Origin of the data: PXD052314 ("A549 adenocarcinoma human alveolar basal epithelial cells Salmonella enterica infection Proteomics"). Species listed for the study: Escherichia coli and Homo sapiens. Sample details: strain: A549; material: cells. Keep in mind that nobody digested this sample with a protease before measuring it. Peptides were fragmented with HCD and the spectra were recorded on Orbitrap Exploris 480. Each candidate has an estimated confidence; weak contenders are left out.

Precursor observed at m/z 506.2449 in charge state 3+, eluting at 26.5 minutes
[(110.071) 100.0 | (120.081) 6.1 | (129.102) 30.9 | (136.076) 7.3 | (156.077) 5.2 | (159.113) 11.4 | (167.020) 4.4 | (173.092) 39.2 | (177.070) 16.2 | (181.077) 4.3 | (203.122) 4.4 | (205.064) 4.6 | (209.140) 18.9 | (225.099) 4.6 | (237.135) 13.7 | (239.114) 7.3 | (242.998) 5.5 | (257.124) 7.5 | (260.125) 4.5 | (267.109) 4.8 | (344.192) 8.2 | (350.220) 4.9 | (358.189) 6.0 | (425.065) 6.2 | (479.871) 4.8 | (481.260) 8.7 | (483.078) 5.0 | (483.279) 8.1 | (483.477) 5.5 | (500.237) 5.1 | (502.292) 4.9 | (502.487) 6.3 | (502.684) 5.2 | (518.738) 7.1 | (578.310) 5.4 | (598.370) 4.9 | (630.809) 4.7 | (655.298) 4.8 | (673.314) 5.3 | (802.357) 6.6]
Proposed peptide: HVLMPHESTVEHT, almost certain
PTMs: none
Molecular formula: C65H101N19O21S
Theoretical neutral mass: 1515.7140 Da
Precursor mass error: -0.8 ppm
Explained intensity: 50%
Backbone bonds with an ion: 7 of 12
Precursor neutral mass: 1515.713 Da
Stretches of unproven order: H1-V2, S8-E11, H12-T13
Identified fragments:
m/z 257.12: y2
m/z 673.31: y6
m/z 802.36: y7
m/z 518.74: y9(2+)
m/z 237.14: b2
m/z 350.22: b3
m/z 481.26: b4
m/z 578.31: b5
m/z 358.19: b6(2+)
m/z 630.81: b11(2+)
m/z 239.11: y2-H2O
m/z 655.30: y6-H2O
m/z 209.14: a2
m/z 500.24: parent-H2O(3+)
m/z 267.11: internal-HE
m/z 110.07: H immonium